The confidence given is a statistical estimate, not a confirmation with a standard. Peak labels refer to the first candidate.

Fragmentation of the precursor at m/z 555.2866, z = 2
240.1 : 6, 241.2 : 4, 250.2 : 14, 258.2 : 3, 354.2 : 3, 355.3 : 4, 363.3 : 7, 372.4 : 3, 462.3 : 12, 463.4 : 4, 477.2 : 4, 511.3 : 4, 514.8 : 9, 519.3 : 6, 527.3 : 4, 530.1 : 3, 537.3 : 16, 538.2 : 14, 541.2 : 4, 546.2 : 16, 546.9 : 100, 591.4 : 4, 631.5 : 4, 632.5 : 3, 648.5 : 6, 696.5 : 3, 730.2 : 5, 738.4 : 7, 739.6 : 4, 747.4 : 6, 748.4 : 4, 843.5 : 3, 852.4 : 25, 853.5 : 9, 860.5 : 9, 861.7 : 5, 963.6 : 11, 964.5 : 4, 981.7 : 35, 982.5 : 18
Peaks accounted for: 250.2 [y2+], 363.3 [y3+], 462.3 [y4+], 591.4 [y5+], 738.4 [y6+], 852.4 [y7+], 981.7 [y8+], 258.2 [b2+], 372.4 [b3+], 519.3 [b4+], 648.5 [b5+], 747.4 [b6+], 860.5 [b7+], 963.6 [b8+], 354.2 [b3-H2O+], 355.3 [b3-NH3+], 631.5 [b5-NH3+], 843.5 [b7-NH3+], 546.2 [precursor-H2O++], 463.4 [y4+ M+1], 739.6 [y6+ M+1], 748.4 [b6+ M+1], 853.5 [y7+ M+1], 861.7 [b7+ M+1], 982.5 [y8+ M+1]
Best candidate: KENFEVLCK - near certain
Mods: none | Molecular formula: C49H80N12O15S | Calculated monoisotopic mass: 1108.5587 Da | Bond coverage: 8 of 8 | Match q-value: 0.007 | Protein's organism: Bos taurus | Observed mass: 1108.559 Da | Stretches of unproven order: none

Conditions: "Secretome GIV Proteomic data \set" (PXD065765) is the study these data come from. This one is from Grouper iridovirus. Sample conditions: strain: grouper kidney (GK) cell line; material: culture supernatant (secretome); treatment: Grouper iridovirus infection; dose: MOI 0.1; time: 24 hours post infection; extract: 0.1 µm filtered, 3 kDa concentrated supernatant proteins. Proteolytic enzyme: trypsin. The fragmentation method was CID, and the measurements were made on LTQ Orbitrap Velos. Expect fragment mass errors of up to 0.5 m/z.